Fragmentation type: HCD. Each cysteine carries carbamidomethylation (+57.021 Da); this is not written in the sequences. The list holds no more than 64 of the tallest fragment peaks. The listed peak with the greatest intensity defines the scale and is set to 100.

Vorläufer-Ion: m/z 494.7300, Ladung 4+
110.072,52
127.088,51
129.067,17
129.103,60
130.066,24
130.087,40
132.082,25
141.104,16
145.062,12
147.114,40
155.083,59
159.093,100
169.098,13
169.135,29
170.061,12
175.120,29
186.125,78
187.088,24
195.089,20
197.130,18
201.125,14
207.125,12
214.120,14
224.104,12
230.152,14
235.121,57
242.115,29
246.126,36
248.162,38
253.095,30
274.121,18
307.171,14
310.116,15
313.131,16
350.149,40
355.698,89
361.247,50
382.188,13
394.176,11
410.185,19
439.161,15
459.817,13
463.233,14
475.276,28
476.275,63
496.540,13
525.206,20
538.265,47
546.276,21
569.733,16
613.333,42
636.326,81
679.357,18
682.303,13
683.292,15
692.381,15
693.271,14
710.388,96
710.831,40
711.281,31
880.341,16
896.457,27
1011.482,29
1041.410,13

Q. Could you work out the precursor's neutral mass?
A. A neutral mass of 1974.891 Da follows from (m/z − 1.00728) × 4.

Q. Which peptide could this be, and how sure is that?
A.
- AGPGSWGSAGHDGEPHDLTK | 99%

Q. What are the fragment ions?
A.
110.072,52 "immonium H"
127.088,51 "?"
129.067,17 "b(2)"
129.103,60 "y(1)-H2O"
130.066,24 "?"
130.087,40 "y(1)-NH3"
132.082,25 "?"
141.104,16 "?"
145.062,12 "?"
147.114,40 "y(1)"
155.083,59 "?"
159.093,100 "immonium W"
169.098,13 "?"
169.135,29 "?"
170.061,12 "?"
175.120,29 "?"
186.125,78 "?"
187.088,24 "?"
195.089,20 "?"
197.130,18 "?"
201.125,14 "?"
207.125,12 "?"
214.120,14 "?"
224.104,12 "internal-PGS-H2O"
230.152,14 "y(2)-H2O"
235.121,57 "?"
242.115,29 "internal-PGS"
246.126,36 "?"
248.162,38 "y(2)"
253.095,30 "?"
274.121,18 "?"
307.171,14 "y(5)^2"
310.116,15 "internal-GHD"
313.131,16 "?"
350.149,40 "internal-PHD"
355.698,89 "y(6)^2"
361.247,50 "y(3)"
382.188,13 "?"
394.176,11 "?"
410.185,19 "?"
439.161,15 "internal-HDGE"
459.817,13 "?"
463.233,14 "internal-PHDL"
475.276,28 "?"
476.275,63 "y(4)"
496.540,13 "?"
525.206,20 "?"
538.265,47 "?"
546.276,21 "?"
569.733,16 "?"
613.333,42 "y(5)"
636.326,81 "?"
679.357,18 "?"
682.303,13 "?"
683.292,15 "?"
692.381,15 "y(6)-H2O"
693.271,14 "?"
710.388,96 "y(6)"
710.831,40 "y(14)^2"
711.281,31 "?"
880.341,16 "?"
896.457,27 "y(8)"
1011.482,29 "y(9)"
1041.410,13 "?"

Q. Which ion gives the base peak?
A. That peak, m/z 159.093, is immonium W: the immonium ion of tryptophan.

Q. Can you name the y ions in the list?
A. y1, y2, y3, y4, y5, y6, y8, y9 and y14.

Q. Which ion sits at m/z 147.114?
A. That peak, m/z 147.114, is y(1): the last residue (K), charge 1+.

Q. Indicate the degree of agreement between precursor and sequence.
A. The expected m/z is 494.7278, making the error +4.5 ppm.